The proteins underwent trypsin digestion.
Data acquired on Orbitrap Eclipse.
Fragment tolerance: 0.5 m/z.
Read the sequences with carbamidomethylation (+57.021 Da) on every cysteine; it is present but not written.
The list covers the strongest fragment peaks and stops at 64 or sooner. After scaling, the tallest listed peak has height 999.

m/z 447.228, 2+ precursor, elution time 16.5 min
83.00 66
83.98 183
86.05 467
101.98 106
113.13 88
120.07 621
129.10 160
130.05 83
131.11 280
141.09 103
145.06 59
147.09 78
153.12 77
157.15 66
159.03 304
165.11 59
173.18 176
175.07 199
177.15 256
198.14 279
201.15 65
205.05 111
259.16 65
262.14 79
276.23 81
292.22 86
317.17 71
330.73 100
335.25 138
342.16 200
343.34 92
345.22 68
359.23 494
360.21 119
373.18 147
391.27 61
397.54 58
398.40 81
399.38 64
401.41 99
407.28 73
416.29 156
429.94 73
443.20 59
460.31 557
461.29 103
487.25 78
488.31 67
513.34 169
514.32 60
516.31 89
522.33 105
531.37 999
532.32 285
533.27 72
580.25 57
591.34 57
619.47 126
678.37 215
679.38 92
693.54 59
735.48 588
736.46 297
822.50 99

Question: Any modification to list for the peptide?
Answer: Nope.

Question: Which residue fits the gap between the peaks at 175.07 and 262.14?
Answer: For a gap of 87.07, the match is serine (S), with residue mass 87.03.

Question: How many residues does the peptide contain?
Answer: 9 residues.

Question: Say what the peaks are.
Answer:
- 120.07: immonium F
- 131.11: a2
- 141.09: b2-H2O
- 157.15: y1-H2O
- 159.03: b2
- 175.07: y1
- 198.14: b3-H2O
- 262.14: y2
- 342.16: y3-NH3
- 345.22: b4-H2O
- 359.23: y3
- 360.21: y3 M+1
- 416.29: b5-H2O
- 443.20: y4-NH3
- 460.31: y4
- 461.29: y4 M+1
- 513.34: y5-H2O
- 531.37: y5
- 532.32: y5 M+1
- 678.37: y6
- 679.38: y6 M+1
- 735.48: y7
- 736.46: y7 M+1
- 822.50: y8

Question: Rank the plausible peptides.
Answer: ASGFATPSR (confident, 99%)

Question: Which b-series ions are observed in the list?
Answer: b2.